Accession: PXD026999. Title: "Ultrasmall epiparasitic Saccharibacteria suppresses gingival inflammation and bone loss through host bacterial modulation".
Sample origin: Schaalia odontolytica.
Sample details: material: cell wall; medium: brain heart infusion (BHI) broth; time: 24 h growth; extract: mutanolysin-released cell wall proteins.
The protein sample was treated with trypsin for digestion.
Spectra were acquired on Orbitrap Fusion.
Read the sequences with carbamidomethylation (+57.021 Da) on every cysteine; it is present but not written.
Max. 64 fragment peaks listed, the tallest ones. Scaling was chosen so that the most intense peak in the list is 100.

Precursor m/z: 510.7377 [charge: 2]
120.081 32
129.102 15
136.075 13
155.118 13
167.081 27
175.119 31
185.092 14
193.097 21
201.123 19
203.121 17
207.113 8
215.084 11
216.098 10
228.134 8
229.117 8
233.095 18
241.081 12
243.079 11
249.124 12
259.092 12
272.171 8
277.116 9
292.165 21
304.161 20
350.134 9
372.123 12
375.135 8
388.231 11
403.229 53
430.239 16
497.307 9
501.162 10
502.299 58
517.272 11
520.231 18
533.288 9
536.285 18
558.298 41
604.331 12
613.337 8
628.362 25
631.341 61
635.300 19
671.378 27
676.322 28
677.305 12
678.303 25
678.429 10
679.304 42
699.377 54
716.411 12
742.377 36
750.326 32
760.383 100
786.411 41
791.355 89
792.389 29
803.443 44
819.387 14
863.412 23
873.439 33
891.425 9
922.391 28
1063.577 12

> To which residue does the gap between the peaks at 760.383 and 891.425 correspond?
Difference 131.042, in line with methionine (M) (residue mass 131.040).

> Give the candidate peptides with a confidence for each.
EMEEVVER - very strong, 99%

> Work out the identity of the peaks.
175.119 y1, 233.095 a2, 243.079 b2-H2O, 304.161 y2, 372.123 b3-H2O, 403.229 y3, 501.162 b4-H2O, 502.299 y4, 631.341 y5, 742.377 y6-H2O, 760.383 y6, 891.425 y7

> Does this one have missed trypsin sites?
No missed cleavages.

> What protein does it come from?
ABC transporter ATP-binding protein (APY09_03485, A0A0V8RZG1), residues 13 to 20.

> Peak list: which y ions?
y1, y2, y3, y4, y5, y6 and y7.

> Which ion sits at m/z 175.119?
m/z 175.119 corresponds to y1, i.e. the last residue (R), charge 1+.